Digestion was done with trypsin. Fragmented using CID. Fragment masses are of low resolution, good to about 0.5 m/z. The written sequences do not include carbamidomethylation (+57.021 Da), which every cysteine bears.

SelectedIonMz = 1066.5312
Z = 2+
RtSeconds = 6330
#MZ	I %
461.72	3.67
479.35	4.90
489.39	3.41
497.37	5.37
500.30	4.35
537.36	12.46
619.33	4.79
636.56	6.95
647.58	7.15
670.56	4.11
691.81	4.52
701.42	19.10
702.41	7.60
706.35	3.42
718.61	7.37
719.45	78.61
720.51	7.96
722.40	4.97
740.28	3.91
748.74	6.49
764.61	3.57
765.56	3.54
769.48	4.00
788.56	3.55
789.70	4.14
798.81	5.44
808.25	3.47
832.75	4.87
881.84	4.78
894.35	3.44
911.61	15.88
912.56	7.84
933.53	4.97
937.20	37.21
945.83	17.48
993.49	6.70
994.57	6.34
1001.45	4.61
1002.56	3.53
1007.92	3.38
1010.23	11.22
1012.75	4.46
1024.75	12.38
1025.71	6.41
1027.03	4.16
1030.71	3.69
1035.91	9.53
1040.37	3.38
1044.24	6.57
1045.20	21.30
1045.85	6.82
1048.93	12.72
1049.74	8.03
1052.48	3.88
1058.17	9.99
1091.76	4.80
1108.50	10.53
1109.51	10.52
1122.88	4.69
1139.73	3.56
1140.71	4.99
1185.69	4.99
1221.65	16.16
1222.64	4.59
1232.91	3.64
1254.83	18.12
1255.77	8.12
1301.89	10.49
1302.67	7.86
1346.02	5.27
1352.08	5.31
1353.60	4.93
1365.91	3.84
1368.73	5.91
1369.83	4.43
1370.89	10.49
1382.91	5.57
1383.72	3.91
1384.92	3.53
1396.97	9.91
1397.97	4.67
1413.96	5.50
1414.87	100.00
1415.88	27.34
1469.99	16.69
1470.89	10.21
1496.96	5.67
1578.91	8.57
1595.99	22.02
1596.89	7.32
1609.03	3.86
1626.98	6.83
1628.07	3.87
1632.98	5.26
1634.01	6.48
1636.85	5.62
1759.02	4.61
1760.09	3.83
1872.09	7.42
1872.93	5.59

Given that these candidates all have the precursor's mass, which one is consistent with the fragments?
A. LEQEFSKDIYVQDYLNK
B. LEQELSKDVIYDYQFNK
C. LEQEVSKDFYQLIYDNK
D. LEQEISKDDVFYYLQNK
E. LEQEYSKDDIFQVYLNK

Which one? E, LEQEYSKDDIFQVYLNK. b and y ion matches: 13 for A, 9 for B, 8 for C, 9 for D and 26 for E.

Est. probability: 99%
Fragment annotation:
537.36 → y4
636.56 → y5
764.61 → y6
911.61 → y7
1024.75 → y8
1139.73 → y9
1254.83 → y10
1382.91 → y11
1469.99 → y12
1632.98 → y13
945.83 → y15²⁺
1010.23 → y16²⁺
500.30 → b4
993.49 → b8
1108.50 → b9
1221.65 → b10
1368.73 → b11
1496.96 → b12
1595.99 → b13
1759.02 → b14
1365.91 → y11-NH3
1578.91 → b13-NH3
722.40 → a6
912.56 → y7 M+1
1025.71 → y8 M+1
1222.64 → b10 M+1
1255.77 → y10 M+1
1369.83 → b11 M+1
1383.72 → y11 M+1
1470.89 → y12 M+1
1596.89 → b13 M+1
1634.01 → y13 M+1
1760.09 → b14 M+1